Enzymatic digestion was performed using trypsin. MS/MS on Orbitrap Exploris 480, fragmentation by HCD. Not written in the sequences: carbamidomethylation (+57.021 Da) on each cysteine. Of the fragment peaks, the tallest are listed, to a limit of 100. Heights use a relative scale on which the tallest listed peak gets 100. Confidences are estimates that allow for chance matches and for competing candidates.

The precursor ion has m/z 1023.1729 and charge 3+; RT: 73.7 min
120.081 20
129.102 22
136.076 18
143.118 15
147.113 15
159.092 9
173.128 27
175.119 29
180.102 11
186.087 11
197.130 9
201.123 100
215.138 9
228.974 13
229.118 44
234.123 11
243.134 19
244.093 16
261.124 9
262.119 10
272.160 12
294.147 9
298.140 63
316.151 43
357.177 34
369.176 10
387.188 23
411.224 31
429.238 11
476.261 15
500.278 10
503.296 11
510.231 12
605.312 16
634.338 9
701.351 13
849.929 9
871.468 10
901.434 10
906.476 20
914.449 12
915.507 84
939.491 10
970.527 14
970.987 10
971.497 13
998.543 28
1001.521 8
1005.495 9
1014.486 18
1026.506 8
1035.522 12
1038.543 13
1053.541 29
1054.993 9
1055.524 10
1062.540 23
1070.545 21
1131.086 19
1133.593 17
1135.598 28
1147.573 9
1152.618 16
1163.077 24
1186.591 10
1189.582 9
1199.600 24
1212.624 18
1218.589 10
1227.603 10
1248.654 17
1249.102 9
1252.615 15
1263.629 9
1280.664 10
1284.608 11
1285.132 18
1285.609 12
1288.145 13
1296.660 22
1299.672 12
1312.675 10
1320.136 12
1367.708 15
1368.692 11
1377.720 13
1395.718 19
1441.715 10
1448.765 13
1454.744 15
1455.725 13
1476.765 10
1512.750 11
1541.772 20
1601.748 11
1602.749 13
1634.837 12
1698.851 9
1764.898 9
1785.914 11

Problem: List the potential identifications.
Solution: DISLADQGQAQLEWAELHM[+15.9949]PALMSIQR
Reliability: 99%

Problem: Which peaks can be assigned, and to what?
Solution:
| m/z | ion |
|---|---|
| 175.119 | y1 +R |
| 503.296 | y4 +SIQ |
| 634.338 | y5 +M |
| 915.507 | y8 +PAL |
| 1062.540 | y9 +M[+15.9949] |
| 1199.600 | y10 +H |
| 1312.675 | y11 +L |
| 1441.715 | y12 +E |
| 1512.750 | y13 +A |
| 1698.851 | y14 +W |
| 849.929 | y14^2+ |
| 914.449 | y15^2+ +E |
| 970.987 | y16^2+ +L |
| 1070.545 | y18^2+ +AQ |
| 1163.077 | y20^2+ +GQ |
| 1284.608 | y22^2+ +DQ |
| 1320.136 | y23^2+ +A |
| 1476.765 | y26^2+ +ISL |
| 229.118 | b2 +DI |
| 316.151 | b3 +S |
| 429.238 | b4 +L |
| 500.278 | b5 +A |
| 998.543 | y9-CH4SO |
| 1135.598 | y10-CH4SO |
| 1448.765 | y13-CH4SO |
| 1634.837 | y14-CH4SO |
| 1026.506 | y17-NH3^2+ |
| 1038.543 | y18-CH4SO^2+ |
| 1131.086 | y20-CH4SO^2+ |
| 1218.589 | y21-NH3^2+ |
| 1252.615 | y22-CH4SO^2+ |
| 1288.145 | y23-CH4SO^2+ |
| 298.140 | b3-H2O |
| 411.224 | b4-H2O |
| 201.123 | a2 |
| 272.160 | int(SLA) |
| 387.188 | int(SLAD) |
| 159.092 | imm W |
| 971.497 | y16^2+ iso1 |

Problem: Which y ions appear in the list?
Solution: y1, y4, y5, y8, y9, y10, y11, y12, y13, y14, y15, y16, y18, y20, y22, y23 and y26.

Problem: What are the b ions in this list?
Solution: b2, b3, b4 and b5.